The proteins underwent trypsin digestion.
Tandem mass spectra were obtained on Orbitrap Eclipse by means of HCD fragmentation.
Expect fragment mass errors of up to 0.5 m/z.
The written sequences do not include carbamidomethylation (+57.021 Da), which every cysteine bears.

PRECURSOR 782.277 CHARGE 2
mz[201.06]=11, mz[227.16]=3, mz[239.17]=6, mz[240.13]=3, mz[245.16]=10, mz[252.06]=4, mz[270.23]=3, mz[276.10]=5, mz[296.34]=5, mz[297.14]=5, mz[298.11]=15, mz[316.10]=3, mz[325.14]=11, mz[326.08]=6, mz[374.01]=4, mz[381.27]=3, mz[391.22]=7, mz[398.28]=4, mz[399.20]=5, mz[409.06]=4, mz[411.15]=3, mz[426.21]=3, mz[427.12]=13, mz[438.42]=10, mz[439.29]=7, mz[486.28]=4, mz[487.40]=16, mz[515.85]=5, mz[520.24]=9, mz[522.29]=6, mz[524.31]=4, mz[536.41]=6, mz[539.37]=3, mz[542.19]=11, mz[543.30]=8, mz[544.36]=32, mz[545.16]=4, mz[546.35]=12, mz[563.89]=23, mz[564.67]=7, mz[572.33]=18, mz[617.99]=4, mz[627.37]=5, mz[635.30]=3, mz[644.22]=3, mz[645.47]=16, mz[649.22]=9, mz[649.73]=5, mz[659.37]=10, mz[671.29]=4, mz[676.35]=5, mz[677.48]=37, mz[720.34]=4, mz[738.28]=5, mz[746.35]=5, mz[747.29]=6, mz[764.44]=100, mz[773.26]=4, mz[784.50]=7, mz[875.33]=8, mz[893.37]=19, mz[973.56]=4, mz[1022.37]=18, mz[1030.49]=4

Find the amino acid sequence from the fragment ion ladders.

The neutral mass is 1562.539 Da for the 2+ precursor at m/z 782.277.

Take water plus a proton (19.018) as the start and read the y series from the C-terminus:
y2 276.10: +257.08 = possibly A + W, or C(+57.02) + P, or E + K/Q, or R + T (order not shown)
y3 391.22: +115.12 = D
y4 520.24: +129.02 = E
y5 649.22: +128.98 = E
y6 764.44: +115.22 = D
y7 893.37: +128.93 = E
y8 1022.37: +129.00 = E
How far from the last y ion to MH+? 541.18 = an unresolved gap

Reading from the N-terminal end, the b series starts at a proton (1.007):
b2 227.16: +226.15 = possibly E + P, or L/I + L/I (order not shown)
b3 298.11: +70.95 = A
b4 427.12: +129.01 = E
b5 542.19: +115.07 = D
b6 671.29: +129.10 = E

Partial sequence: <226.15>AEDEEDEED<257.08>.

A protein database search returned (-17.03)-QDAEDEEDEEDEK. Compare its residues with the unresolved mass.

226.15 = (-17.03)-QD (calculated 226.059)
257.08 = EK (calculated 257.138)
Peptide mass: 1562.538 Da (calculated).

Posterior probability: 0.99
Fragment matches:
mz,ion
276.10,y2
391.22,y3
520.24,y4
649.22,y5
764.44,y6
893.37,y7
1022.37,y8
227.16,b2
298.11,b3
427.12,b4
542.19,b5
671.29,b6
746.35,y6-H2O
747.29,y6-NH3
875.33,y7-H2O
438.42,y7-H2O^2
409.06,b4-H2O
524.31,b5-H2O
399.20,a4
773.26,precursor-H2O^2